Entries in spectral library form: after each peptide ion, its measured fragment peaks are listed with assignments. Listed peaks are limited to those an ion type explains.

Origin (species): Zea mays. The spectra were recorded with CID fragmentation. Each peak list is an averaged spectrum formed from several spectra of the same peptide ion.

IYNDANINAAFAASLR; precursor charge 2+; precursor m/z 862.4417
peak(249.153, 0.09) a2
peak(375.233, 0.14) y3
peak(393.130, 0.14) int(YND)
peak(415.154, 0.12) int(NDAN)
peak(464.165, 0.18) int(YNDA)
peak(577.253, 0.28) b5
peak(664.366, 0.47) y6
peak(674.264, 0.32) b6-NH3
peak(691.294, 0.41) b6
peak(724.357, 0.13) y14^2
peak(735.404, 0.70) y7
peak(804.379, 0.25) b7
peak(806.441, 0.62) y8
peak(853.432, 0.10) prec-H2O^2
peak(853.918, 0.21) prec-NH3^2
peak(920.481, 1.00) y9
peak(1033.559, 0.33) y10
peak(1147.612, 0.20) y11
peak(1218.646, 0.12) y12
peak(1447.715, 0.09) y14
Estimated confidence: secure

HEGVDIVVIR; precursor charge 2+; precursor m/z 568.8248
peak(239.109, 0.11) a2
peak(249.095, 0.04) b2-H2O
peak(267.103, 0.23) b2
peak(324.125, 0.04) b3
peak(387.266, 0.03) y3
peak(395.199, 0.05) a4
peak(423.190, 0.08) b4
peak(486.333, 0.08) y4
peak(538.217, 0.11) b5
peak(559.810, 0.13) prec-H2O^2
peak(599.415, 0.25) y5
peak(651.300, 0.08) b6
peak(714.440, 0.25) y6
peak(722.368, 0.03) a7
peak(750.364, 0.09) b7
peak(813.506, 0.10) y7
peak(849.434, 0.08) b8
peak(870.528, 1.00) y8
peak(962.519, 0.03) b9
peak(981.555, 0.05) y9-H2O
peak(999.568, 0.64) y9
Estimated confidence: secure

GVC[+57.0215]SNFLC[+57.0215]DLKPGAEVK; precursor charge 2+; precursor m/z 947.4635
peak(317.122, 0.09) b3
peak(375.217, 0.06) y3
peak(600.326, 1.00) y6
peak(648.234, 0.08) b6-NH3
peak(665.260, 0.15) b6
peak(728.421, 0.20) y7
peak(750.349, 0.07) a7
peak(761.319, 0.09) b7-NH3
peak(778.345, 0.13) b7
peak(789.391, 0.11) y14^2
peak(841.503, 0.25) y8
peak(869.406, 0.25) y15^2
peak(938.375, 0.07) b8
peak(938.443, 0.09) prec-H2O^2
peak(938.940, 0.21) prec-NH3^2
peak(956.529, 0.11) y9
peak(1053.399, 0.13) b9
peak(1116.558, 0.20) y10
peak(1166.479, 0.09) b10
peak(1229.638, 0.12) y11
peak(1294.576, 0.09) b11
peak(1376.710, 0.05) y12
Estimated confidence: secure